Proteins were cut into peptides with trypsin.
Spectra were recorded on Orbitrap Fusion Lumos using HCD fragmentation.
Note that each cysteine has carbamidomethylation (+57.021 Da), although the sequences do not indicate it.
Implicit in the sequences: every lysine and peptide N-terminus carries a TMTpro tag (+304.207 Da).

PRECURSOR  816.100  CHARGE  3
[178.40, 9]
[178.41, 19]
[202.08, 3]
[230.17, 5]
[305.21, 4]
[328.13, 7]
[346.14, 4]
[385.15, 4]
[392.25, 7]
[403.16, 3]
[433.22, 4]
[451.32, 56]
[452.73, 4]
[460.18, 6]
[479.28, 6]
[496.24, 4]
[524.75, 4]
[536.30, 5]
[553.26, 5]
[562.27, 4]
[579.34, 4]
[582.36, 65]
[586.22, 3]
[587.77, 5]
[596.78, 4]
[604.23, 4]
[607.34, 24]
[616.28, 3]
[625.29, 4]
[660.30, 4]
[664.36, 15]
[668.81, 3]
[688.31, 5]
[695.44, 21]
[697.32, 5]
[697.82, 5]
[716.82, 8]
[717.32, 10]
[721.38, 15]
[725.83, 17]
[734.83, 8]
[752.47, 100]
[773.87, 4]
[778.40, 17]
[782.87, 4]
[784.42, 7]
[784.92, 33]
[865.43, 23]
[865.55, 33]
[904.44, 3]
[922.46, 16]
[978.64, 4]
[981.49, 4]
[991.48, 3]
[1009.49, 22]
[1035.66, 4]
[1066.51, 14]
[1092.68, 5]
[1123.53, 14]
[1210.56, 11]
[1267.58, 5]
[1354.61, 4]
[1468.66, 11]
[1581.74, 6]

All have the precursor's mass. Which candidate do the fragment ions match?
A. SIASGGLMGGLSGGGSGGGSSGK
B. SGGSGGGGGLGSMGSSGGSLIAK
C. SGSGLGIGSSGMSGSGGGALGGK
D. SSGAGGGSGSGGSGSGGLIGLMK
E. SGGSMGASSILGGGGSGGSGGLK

D, i.e. SSGAGGGSGSGGSGSGGLIGLMK. Matching b and y ions: 2 for A, 3 for B, 3 for C, 25 for D and 2 for E.

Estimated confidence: 0.99
Peak annotations:
internal GGS	202.08
cleaved tag	305.21
b1	392.25
y1	451.32
b2	479.28
b3	536.30
a4	579.34
y2	582.36
b4	607.34
b5	664.36
y3	695.44
b6	721.38
y4	752.47
b7	778.40
b8	865.43
y5	865.55
b9-H2O	904.44
b9	922.46
y6	978.64
a10	981.49
b10-H2O	991.48
b10	1009.49
y7	1035.66
b11	1066.51
y8	1092.68
b12	1123.53
b13	1210.56
b14	1267.58
b15	1354.61
b17	1468.66
b18	1581.74